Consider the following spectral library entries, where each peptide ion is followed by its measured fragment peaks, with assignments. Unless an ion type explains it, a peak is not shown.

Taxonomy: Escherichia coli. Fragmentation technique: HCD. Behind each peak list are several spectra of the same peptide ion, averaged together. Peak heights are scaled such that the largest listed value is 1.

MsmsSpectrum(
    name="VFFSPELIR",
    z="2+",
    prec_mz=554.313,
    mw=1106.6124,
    data=[
    (120.081,1.000,"immonium F"),
    (158.093,0.327,"y1-NH3"),
    (175.119,0.931,"y1"),
    (219.149,0.562,"a2"),
    (247.144,0.253,"b2"),
    (271.176,0.093,"y2-NH3"),
    (288.203,0.071,"y2"),
    (314.195,0.117,"y5(2+)"),
    (340.186,0.057,"internal PEL"),
    (401.287,0.128,"y3"),
    (530.331,0.051,"y4"),
    (610.356,0.057,"y5-NH3"),
    (627.385,0.345,"y5"),
    (714.417,0.354,"y6"),
    (843.475,0.058,"y7-H2O"),
    (861.484,0.782,"y7"),
    (1008.553,0.088,"y8")
]
)
Probability correct: 99%

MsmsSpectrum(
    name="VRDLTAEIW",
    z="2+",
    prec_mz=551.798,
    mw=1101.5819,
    data=[
    (84.045,0.077,"immonium E-H2O"),
    (86.097,1.000,"immonium L/I"),
    (102.055,0.123,"immonium E"),
    (159.092,0.215,"immonium W"),
    (187.086,0.015,"y1-H2O"),
    (201.087,0.046,"internal AE"),
    (201.123,0.088,"internal DL-CO"),
    (205.097,0.553,"y1"),
    (215.139,0.032,"internal LT"),
    (229.118,0.143,"internal DL"),
    (318.181,0.106,"y2"),
    (371.202,0.021,"b3"),
    (585.335,0.032,"b5"),
    (656.371,0.116,"b6"),
    (757.419,0.153,"a7"),
    (785.414,0.950,"b7"),
    (870.503,0.136,"a8"),
    (898.498,0.148,"b8")
]
)
Probability correct: 99%

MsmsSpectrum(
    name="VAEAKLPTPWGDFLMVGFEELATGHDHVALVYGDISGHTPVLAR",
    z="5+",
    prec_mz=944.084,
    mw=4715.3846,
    data=[
    (371.196,0.242,"b4"),
    (456.191,0.254,"internal PWGD"),
    (555.368,0.469,"y5"),
    (612.376,0.514,"b6"),
    (633.336,0.264,"b12(2+)"),
    (656.410,0.250,"y6"),
    (693.370,0.290,"y13(2+)"),
    (706.865,0.238,"b13(2+)"),
    (793.465,0.229,"y7"),
    (810.484,0.447,"b8"),
    (850.502,0.294,"y8"),
    (919.807,0.190,"y26(3+)"),
    (937.528,0.571,"y9"),
    (938.518,0.403,"y9 isotope"),
    (968.825,0.256,"y27(3+)"),
    (969.172,0.373,"y27(3+) isotope"),
    (987.840,1.000,"y28(3+)"),
    (1020.858,0.531,"y29(3+)"),
    (1040.540,0.192,"b29(3+)"),
    (1064.557,0.596,"y30(3+)"),
    (1107.580,0.268,"y21(2+)"),
    (1158.107,0.264,"y22(2+)"),
    (1185.118,0.194,"y23-NH3(2+)"),
    (1193.616,0.268,"y23(2+)"),
    (1222.662,0.471,"y12"),
    (1247.648,0.208,"b12-H2O"),
    (1265.665,0.314,"b12"),
    (1266.648,0.219,"b12 isotope"),
    (1385.736,0.551,"y13"),
    (1412.726,0.271,"b13"),
    (1484.795,0.195,"y14")
]
)
Probability correct: 99%

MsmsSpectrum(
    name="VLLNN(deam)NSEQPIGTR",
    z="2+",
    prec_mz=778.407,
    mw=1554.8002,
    data=[
    (158.092,0.046,"y1-NH3"),
    (175.119,0.287,"y1"),
    (184.072,0.041,"internal NS-H2O"),
    (185.165,0.848,"a2"),
    (199.180,0.100,"internal LL-CO"),
    (200.139,0.061,"internal LN-CO"),
    (202.082,0.036,"internal NS"),
    (213.160,1.000,"b2"),
    (226.119,0.065,"internal QP"),
    (227.175,0.071,"internal LL"),
    (228.134,0.151,"internal LN"),
    (276.166,0.054,"y2"),
    (326.244,0.098,"b3"),
    (333.188,0.481,"y3"),
    (341.218,0.037,"internal LLN"),
    (344.120,0.055,"internal NN(deam)N"),
    (446.272,0.046,"y4"),
    (526.299,0.073,"y5-NH3"),
    (543.325,0.878,"y5"),
    (615.789,0.104,"y11(2+)"),
    (654.359,0.049,"y6-NH3"),
    (663.821,0.075,"y12-NH3(2+)"),
    (671.385,0.270,"y6"),
    (800.426,0.156,"y7"),
    (887.458,0.382,"y8"),
    (984.478,0.045,"y9-NH3"),
    (1001.501,0.325,"y9"),
    (1098.519,0.042,"y10-H2O"),
    (1099.506,0.069,"y10-NH3"),
    (1116.528,0.484,"y10"),
    (1213.549,0.134,"y11-NH3"),
    (1230.571,0.542,"y11"),
    (1326.635,0.073,"y12-NH3"),
    (1343.656,0.248,"y12")
]
)
Probability correct: 98%

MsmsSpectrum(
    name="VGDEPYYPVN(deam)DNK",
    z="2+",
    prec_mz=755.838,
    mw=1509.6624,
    data=[
    (129.102,0.236,"a2"),
    (130.086,0.050,"y1-NH3"),
    (136.076,0.233,"immonium Y"),
    (147.113,0.096,"y1"),
    (157.097,0.097,"b2"),
    (169.133,0.036,"internal PV-CO"),
    (173.056,0.073,"internal GD"),
    (197.128,0.035,"internal PV"),
    (217.082,0.149,"internal DE-CO"),
    (227.102,0.044,"internal EP"),
    (244.129,0.035,"a3"),
    (245.077,0.173,"internal DE"),
    (261.155,0.181,"y2"),
    (272.124,0.448,"b3"),
    (302.098,0.142,"internal GDE"),
    (342.128,0.033,"internal DEP"),
    (359.156,0.087,"y3-NH3"),
    (373.172,0.154,"a4"),
    (376.182,0.099,"y3"),
    (383.155,0.042,"b4-H2O"),
    (401.167,0.155,"b4"),
    (427.182,0.089,"internal PVN(deam)D"),
    (491.209,0.385,"y4"),
    (555.759,0.133,"y9(2+)"),
    (620.304,0.039,"internal PYYPV"),
    (661.280,0.029,"b6"),
    (669.319,0.089,"y6-H2O"),
    (670.306,0.082,"y6-NH3"),
    (687.331,1.000,"y6"),
    (735.331,0.037,"internal PYYPVN(deam)"),
    (824.342,0.047,"b7"),
    (832.380,0.038,"y7-H2O"),
    (850.391,0.332,"y7"),
    (1013.455,0.114,"y8"),
    (1092.490,0.031,"y9-H2O"),
    (1110.510,0.482,"y9")
]
)
Probability correct: 99%

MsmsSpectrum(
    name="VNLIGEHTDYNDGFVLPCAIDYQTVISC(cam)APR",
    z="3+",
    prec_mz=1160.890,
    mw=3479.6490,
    data=[
    (101.071,0.146,"immonium Q"),
    (110.071,0.132,"immonium H"),
    (120.081,1.000,"immonium F"),
    (136.075,0.305,"immonium Y"),
    (141.102,0.091,"internal AP-CO"),
    (169.097,0.189,"internal AP"),
    (171.112,0.094,"internal IG"),
    (173.074,0.064,"internal PC-CO"),
    (175.118,0.188,"y1"),
    (183.149,0.331,"internal LP-CO"),
    (185.128,0.083,"internal AI"),
    (200.139,0.101,"internal NL-CO"),
    (201.069,0.156,"internal PC"),
    (211.143,0.197,"internal LP"),
    (214.118,0.312,"b2"),
    (228.134,0.107,"internal NL"),
    (255.144,0.135,"y2-NH3"),
    (272.105,0.277,"internal PCA"),
    (272.171,0.163,"y2"),
    (327.202,0.203,"b3"),
    (329.127,0.185,"internal C(cam)AP"),
    (341.217,0.063,"internal NLI"),
    (343.208,0.102,"y3"),
    (500.215,0.132,"internal PCAID"),
    (503.238,0.074,"y4"),
    (590.269,0.287,"y5"),
    (703.353,0.231,"y6"),
    (802.422,0.122,"y7"),
    (846.447,0.100,"b8-H2O"),
    (903.469,0.194,"y8"),
    (979.476,0.079,"b9"),
    (1031.527,0.123,"y9"),
    (1194.583,0.177,"y10"),
    (1309.615,0.160,"y11"),
    (1428.632,0.112,"b13"),
    (1575.694,0.093,"b14"),
    (1693.794,0.262,"y15")
]
)
Probability correct: 99%